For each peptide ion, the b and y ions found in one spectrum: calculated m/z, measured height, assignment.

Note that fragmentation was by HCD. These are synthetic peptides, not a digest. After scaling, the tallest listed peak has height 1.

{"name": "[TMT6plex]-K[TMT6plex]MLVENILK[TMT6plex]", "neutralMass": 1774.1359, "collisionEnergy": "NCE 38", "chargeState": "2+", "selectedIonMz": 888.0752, "peaks": [[376.276,1.000,"y(1)"],[489.360,0.478,"y(2)"],[530.335,0.130,"b(5)++"],[587.357,0.304,"b(6)++"],[587.428,0.522,"b(1)"],[602.444,0.174,"y(3)"],[643.899,0.130,"b(7)++"],[700.441,0.087,"b(8)++"],[716.487,0.261,"y(4)"],[718.469,0.348,"b(2)"],[831.553,0.435,"b(3)"],[845.529,0.261,"y(5)"],[930.621,0.348,"b(4)"],[944.598,0.174,"y(6)"],[1057.682,0.130,"y(7)"],[1059.664,0.304,"b(5)"],[1173.707,0.522,"b(6)"],[1188.722,0.217,"y(8)"],[1286.791,0.261,"b(7)"],[1399.875,0.217,"b(8)"]]}

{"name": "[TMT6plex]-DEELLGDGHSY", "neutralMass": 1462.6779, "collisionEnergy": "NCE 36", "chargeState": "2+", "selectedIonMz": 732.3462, "peaks": [[182.081,0.050,"y(1)"],[269.113,0.060,"y(2)"],[345.197,0.210,"b(1)"],[406.172,0.120,"y(3)"],[463.194,0.060,"y(4)"],[474.240,0.210,"b(2)"],[578.221,0.020,"y(5)"],[598.293,0.150,"b(9)++"],[603.282,0.860,"b(3)"],[635.242,0.060,"y(6)"],[641.809,0.210,"b(10)++"],[716.366,1.000,"b(4)"],[748.326,0.020,"y(7)"],[829.450,0.460,"b(5)"],[886.472,0.160,"b(6)"],[1001.499,0.700,"b(7)"],[1058.520,0.800,"b(8)"]]}

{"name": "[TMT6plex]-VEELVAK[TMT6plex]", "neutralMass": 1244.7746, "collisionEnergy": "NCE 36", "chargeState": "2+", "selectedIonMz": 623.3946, "peaks": [[329.239,0.380,"b(1)"],[376.276,1.000,"y(1)"],[447.313,0.350,"y(2)"],[458.281,0.380,"b(2)"],[546.381,0.230,"y(3)"],[587.324,0.440,"b(3)"],[700.408,0.410,"b(4)"],[788.508,0.360,"y(5)"],[799.476,0.420,"b(5)"],[870.513,0.330,"b(6)"],[917.551,0.360,"y(6)"]]}

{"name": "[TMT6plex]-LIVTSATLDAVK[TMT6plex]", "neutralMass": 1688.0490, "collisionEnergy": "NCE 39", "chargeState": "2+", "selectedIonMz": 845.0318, "peaks": [[343.254,1.000,"b(1)"],[376.276,0.660,"y(1)"],[456.338,0.880,"b(2)"],[475.344,0.200,"y(2)"],[546.381,0.720,"y(3)"],[555.407,0.480,"b(3)"],[656.454,0.250,"b(4)"],[661.408,0.190,"y(4)"],[743.486,0.150,"b(5)"],[774.492,0.100,"y(5)"],[814.524,0.130,"b(6)"],[875.540,0.150,"y(6)"],[915.571,0.140,"b(7)"],[946.577,0.090,"y(7)"],[1028.655,0.030,"b(8)"],[1033.609,0.120,"y(8)"],[1134.657,0.200,"y(9)"],[1143.682,0.230,"b(9)"],[1214.719,0.080,"b(10)"],[1233.725,0.160,"y(10)"],[1313.788,0.060,"b(11)"],[1346.809,0.080,"y(11)"]]}

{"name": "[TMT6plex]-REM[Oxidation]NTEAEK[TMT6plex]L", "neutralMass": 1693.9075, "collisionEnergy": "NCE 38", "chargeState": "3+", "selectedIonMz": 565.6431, "peaks": [[132.102,0.050,"y(1)"],[193.639,0.050,"b(1)++"],[258.161,0.110,"b(2)++"],[331.678,0.030,"b(3)++"],[386.271,0.050,"b(1)"],[388.700,0.070,"b(4)++"],[439.224,0.070,"b(5)++"],[489.360,0.770,"y(2)"],[503.745,0.290,"b(6)++"],[515.314,0.060,"b(2)"],[539.263,0.120,"b(7)++"],[603.785,0.110,"b(8)++"],[618.402,0.600,"y(3)"],[689.440,1.000,"y(4)"],[818.482,0.360,"y(5)"],[919.530,0.120,"y(6)"],[1006.482,0.040,"b(6)"],[1033.573,0.060,"y(7)"]]}

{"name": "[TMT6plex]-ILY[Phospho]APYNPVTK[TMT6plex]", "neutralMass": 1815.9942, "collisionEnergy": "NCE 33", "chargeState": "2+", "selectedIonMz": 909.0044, "peaks": [[343.254,0.950,"b(1)"],[376.276,0.520,"y(1)"],[456.338,0.570,"b(2)"],[477.323,0.600,"y(2)"],[524.305,0.010,"y(7)++"],[559.824,0.020,"y(8)++"],[576.392,0.050,"y(3)"],[673.445,1.000,"y(4)"],[699.368,0.560,"b(3)"],[770.405,0.740,"b(4)"],[787.488,0.300,"y(5)"],[867.458,0.020,"b(5)"],[950.551,0.050,"y(6)"],[1030.521,0.120,"b(6)"],[1047.604,0.540,"y(7)"],[1118.641,0.170,"y(8)"],[1144.564,0.310,"b(7)"],[1241.617,0.020,"b(8)"],[1340.685,0.060,"b(9)"],[1361.670,0.090,"y(9)"],[1441.733,0.010,"b(10)"],[1474.754,0.110,"y(10)"]]}

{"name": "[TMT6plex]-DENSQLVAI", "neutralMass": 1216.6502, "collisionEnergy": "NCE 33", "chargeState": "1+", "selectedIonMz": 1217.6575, "peaks": [[345.197,0.150,"b(1)"],[474.240,0.140,"b(2)"],[588.283,0.180,"b(3)"],[675.315,0.210,"b(4)"],[803.373,0.870,"b(5)"],[916.457,1.000,"b(6)"],[1015.526,0.650,"b(7)"],[1086.563,0.270,"b(8)"]]}

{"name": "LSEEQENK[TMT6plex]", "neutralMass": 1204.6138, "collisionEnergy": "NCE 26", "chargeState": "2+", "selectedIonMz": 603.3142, "peaks": [[201.123,0.170,"b(2)"],[330.166,0.090,"b(3)"],[374.214,0.180,"y(4)++"],[376.276,0.430,"y(1)"],[459.209,0.200,"b(4)"],[490.319,1.000,"y(2)"],[503.256,0.090,"y(6)++"],[546.772,0.140,"y(7)++"],[587.267,0.130,"b(5)"],[619.361,0.870,"y(3)"],[716.310,0.100,"b(6)"],[747.420,0.570,"y(4)"],[876.462,0.310,"y(5)"],[1005.505,0.090,"y(6)"]]}